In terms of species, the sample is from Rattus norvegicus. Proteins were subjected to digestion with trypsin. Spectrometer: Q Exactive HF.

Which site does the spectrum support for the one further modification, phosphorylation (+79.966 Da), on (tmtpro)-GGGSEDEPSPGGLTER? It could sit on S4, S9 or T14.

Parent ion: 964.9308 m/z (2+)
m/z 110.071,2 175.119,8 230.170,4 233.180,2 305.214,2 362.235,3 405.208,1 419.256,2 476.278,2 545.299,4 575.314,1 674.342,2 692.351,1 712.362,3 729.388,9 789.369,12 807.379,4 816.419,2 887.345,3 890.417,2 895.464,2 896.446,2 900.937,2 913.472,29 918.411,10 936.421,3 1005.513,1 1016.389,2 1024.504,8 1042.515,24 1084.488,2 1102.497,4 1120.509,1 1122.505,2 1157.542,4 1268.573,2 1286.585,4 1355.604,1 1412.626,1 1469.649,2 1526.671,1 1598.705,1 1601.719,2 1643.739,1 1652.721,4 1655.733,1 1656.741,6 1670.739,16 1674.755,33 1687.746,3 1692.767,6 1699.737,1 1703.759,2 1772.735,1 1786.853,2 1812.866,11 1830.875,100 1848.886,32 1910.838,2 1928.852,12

A modification at S4 accounts for y9 at 913.472, y10 at 1042.515 and y11 at 1157.542, whereas one at S9 does not. Ion(s) y7 at 729.388, y9 at 913.472 and y10 at 1042.515: match for S4, no match for T14. S4 is the modified position, so the peptide reads (tmtpro)-GGGS(ph)EDEPSPGGLTER.

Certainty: near certain
Labelled peaks: 175.12 = y1, 405.21 = y3, 575.31 = y5, 729.39 = y7, 816.42 = y8, 913.47 = y9, 1042.52 = y10, 1157.54 = y11, 1286.59 = y12, 362.24 = b1, 419.26 = b2, 476.28 = b3, 887.35 = b6, 1016.39 = b7, 712.36 = y7-NH3, 895.46 = y9-H2O, 896.45 = y9-NH3, 1024.50 = y10-H2O, 1268.57 = y12-H2O, 1355.60 = y13-H3PO4, 1412.63 = y14-H3PO4, 1469.65 = y15-H3PO4, 545.30 = b4-H3PO4, 674.34 = b5-H3PO4, 789.37 = b6-H3PO4, 918.41 = b7-H3PO4, 1102.50 = b9-H3PO4, 1928.85 = precursor, 305.21 = cleaved tag